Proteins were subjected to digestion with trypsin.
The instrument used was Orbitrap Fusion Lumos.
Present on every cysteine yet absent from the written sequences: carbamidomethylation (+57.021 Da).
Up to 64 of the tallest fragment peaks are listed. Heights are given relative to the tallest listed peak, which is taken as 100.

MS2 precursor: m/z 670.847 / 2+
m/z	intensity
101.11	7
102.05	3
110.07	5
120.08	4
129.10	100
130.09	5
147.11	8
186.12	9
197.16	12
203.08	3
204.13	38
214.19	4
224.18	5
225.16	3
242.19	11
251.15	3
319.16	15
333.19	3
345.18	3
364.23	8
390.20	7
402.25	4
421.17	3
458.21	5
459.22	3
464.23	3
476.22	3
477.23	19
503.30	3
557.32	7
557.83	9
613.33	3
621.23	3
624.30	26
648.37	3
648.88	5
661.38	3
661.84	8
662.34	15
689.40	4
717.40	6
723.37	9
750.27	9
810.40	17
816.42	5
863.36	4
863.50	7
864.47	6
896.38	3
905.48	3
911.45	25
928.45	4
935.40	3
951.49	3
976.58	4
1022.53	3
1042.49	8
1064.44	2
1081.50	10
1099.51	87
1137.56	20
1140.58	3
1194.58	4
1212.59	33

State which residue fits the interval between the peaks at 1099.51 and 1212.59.
Gap: 113.08 | Match: leucine or isoleucine (L/I) | Residue mass: 113.08

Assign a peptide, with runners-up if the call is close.
KIGMTSVFSADGK
Conf.: 99%

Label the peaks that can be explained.
a1 101.11
immonium F 120.08
y1-H2O 129.10
y1-NH3 130.09
y1 147.11
y2-H2O 186.12
y2 204.13
a2 214.19
b2-H2O 224.18
b2-NH3 225.16
b2 242.19
y3 319.16
y4 390.20
int. FSAD 421.17
y5-H2O 459.22
y5 477.23
y6 624.30
precursor-H2O 2+ 661.84
precursor-NH3 2+ 662.34
a7 689.40
b7 717.40
y7 723.37
y8 810.40
b8 864.47
y9 911.45
b9 951.49
b10 1022.53
y10 1042.49
y11-H2O 1081.50
y11 1099.51
b11 1137.56
b12 1194.58
y12 1212.59